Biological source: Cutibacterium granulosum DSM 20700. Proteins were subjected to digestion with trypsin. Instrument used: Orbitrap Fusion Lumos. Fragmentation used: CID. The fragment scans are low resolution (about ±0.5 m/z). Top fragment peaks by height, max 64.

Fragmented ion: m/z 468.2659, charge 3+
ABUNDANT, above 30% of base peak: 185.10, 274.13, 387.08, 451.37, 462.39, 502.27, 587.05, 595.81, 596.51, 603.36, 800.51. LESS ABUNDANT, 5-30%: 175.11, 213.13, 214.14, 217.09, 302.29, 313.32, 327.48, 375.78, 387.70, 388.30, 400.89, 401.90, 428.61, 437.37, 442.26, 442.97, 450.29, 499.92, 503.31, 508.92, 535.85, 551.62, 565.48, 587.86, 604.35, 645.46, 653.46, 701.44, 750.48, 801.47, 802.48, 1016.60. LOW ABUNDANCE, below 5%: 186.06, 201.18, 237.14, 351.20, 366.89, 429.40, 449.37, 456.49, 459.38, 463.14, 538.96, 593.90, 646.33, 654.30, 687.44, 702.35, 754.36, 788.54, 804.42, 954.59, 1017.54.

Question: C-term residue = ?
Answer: R = arginine.

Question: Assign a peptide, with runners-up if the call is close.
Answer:
#1 LVVHGFFTDIVR	99%

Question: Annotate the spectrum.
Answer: 502.27 is y4, 462.39 is precursor-H2O+++, 387.08 is y3, 595.81 is y10++, 603.36 is y5, 274.13 is y2, 451.37 is b8++, 185.10 is a2, 800.51 is b7, 302.29 is y5++, 508.92 is b9++, 213.13 is b2, 400.89 is b7++, 503.31 is y4 M+1, 442.26 is b8-H2O++, 801.47 is b7 M+1, 604.35 is y5 M+1, 653.46 is b6, 375.78 is y6++, 565.48 is b10++, 750.48 is y6, 645.46 is y11++, 175.11 is y1, 1016.60 is b9, 654.30 is b6 M+1, 954.59 is y8

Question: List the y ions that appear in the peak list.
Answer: y1, y2, y3, y4, y5, y6, y8, y10 and y11.

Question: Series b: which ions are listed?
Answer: b2, b6, b7, b8, b9 and b10.

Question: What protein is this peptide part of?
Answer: FeS assembly protein SufD (H641_00252, U1FGT6), residues 357 to 368 (not unique: other genes encoding it, 1).